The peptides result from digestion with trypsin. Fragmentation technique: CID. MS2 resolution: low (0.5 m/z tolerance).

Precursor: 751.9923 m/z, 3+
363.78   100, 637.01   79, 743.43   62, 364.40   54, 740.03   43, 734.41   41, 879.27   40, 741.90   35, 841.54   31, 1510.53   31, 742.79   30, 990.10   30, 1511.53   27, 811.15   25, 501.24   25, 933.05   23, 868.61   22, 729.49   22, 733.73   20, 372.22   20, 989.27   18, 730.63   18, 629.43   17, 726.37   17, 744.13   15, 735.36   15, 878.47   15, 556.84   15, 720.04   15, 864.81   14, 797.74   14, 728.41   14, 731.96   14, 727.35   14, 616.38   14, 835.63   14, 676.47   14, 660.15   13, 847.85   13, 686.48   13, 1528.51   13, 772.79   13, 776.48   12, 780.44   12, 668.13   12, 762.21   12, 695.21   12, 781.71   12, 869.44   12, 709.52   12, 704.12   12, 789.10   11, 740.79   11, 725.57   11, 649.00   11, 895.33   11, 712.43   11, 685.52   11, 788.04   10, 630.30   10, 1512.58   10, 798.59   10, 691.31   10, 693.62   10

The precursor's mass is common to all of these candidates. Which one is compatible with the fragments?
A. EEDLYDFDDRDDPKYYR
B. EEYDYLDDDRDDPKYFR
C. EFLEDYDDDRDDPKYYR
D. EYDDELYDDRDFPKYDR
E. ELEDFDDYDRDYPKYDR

Answer: C
b and y ions with a match: 7 for A, 1 for B, 13 for C, 1 for D and 6 for E.

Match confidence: 0.99
Peak labels: 501.24 [y3 +YYR] | 629.43 [y4 +K] | 726.37 [y5 +P] | 363.78 [y5^2] | 841.54 [y6 +D] | 556.84 [y8^2 +RD] | 729.49 [y11^2 +DDD] | 811.15 [y12^2 +Y] | 933.05 [y14^2 +ED] | 660.15 [y15^3 +L] | 1528.51 [b12] | 372.22 [b3-H2O] | 868.61 [y13^2 or b14-H2O^2]